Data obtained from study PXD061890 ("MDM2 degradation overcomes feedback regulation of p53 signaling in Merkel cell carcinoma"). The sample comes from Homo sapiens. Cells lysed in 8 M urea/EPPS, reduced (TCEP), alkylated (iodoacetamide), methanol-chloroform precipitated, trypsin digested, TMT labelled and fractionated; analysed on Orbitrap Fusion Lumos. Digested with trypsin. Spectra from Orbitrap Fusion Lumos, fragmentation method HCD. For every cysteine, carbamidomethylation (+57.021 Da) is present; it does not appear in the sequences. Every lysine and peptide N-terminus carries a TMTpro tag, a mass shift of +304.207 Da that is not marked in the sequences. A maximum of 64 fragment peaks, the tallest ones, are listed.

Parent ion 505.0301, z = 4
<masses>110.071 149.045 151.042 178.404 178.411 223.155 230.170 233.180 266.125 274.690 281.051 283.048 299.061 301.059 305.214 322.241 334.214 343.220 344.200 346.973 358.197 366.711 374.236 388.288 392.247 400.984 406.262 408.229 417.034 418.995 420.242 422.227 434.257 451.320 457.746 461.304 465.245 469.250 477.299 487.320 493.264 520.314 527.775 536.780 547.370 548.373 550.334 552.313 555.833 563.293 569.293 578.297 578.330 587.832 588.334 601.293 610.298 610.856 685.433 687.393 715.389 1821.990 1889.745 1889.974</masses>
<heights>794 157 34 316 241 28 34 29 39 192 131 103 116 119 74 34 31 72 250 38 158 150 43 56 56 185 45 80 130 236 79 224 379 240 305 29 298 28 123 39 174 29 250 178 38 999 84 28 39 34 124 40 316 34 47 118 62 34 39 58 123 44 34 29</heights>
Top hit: CLHQAASM[+15.9949]IHPK
How sure: 99%
Close rivals: none
PTMs: oxidation on M8 | Chemical formula: C75[13C]14H147N21[15N]4O23S2 | Matched intensity: 57% | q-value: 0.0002 | From protein: CCR4-NOT transcription complex subunit 10 (CNOT10, Q9H9A5) | Protein's organism: Homo sapiens | Observed mass: 2016.091 Da
Peak assignments: 110.071: immonium H | 266.125: internal HQ | 274.690: y2(2+) | 305.214: cleaved tag | 343.220: y3(2+) | 358.197: b3(2+) | 422.227: b4(2+) | 451.320: y1 | 457.746: b5(2+) | 465.245: b1 | 493.264: b6(2+) | 520.314: y7-64(2+) | 527.775: b7-18(2+) | 536.780: b7(2+) | 548.373: y2 | 550.334: a2 | 552.313: y7(2+) | 555.833: y8-64(2+) | 578.330: b2 | 587.832: y8(2+) | 588.334: y8(2+) 13C | 601.293: b8-18(2+) | 610.298: b8(2+) | 685.433: y3 | 687.393: a3 | 715.389: b3